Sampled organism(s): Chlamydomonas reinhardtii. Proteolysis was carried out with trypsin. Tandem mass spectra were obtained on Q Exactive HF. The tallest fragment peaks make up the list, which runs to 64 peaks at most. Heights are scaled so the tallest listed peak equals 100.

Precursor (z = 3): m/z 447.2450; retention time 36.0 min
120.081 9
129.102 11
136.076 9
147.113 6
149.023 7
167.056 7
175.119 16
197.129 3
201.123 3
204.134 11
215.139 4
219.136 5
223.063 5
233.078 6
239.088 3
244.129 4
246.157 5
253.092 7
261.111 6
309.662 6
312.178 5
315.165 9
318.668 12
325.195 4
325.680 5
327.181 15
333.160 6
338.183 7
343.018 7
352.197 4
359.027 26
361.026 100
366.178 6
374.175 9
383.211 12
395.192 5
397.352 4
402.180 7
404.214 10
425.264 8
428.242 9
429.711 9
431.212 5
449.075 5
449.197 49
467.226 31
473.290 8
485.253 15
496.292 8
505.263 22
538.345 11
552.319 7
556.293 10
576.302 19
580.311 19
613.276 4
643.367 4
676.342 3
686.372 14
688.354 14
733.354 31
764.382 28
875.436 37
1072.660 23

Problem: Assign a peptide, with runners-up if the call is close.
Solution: TLHDLLAATAEGK - secure

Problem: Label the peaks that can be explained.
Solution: 147.113 y1 | 204.134 y2 | 404.214 y4 | 505.263 y5 | 576.302 y6 | 215.139 b2 | 352.197 b3 | 467.226 b4 | 580.311 b5 | 129.102 y1-18 | 315.165 y3-18 | 244.129 y5-18^2 | 197.129 b2-18

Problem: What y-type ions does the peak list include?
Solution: y1, y2, y4, y5 and y6.

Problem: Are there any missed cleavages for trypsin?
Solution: No missed cleavages.

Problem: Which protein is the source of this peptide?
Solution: Elongation factor 3 (CHLRE_04g222700v5, A8ISZ1), residues 352 to 364.

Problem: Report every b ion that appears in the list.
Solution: b2, b3, b4 and b5.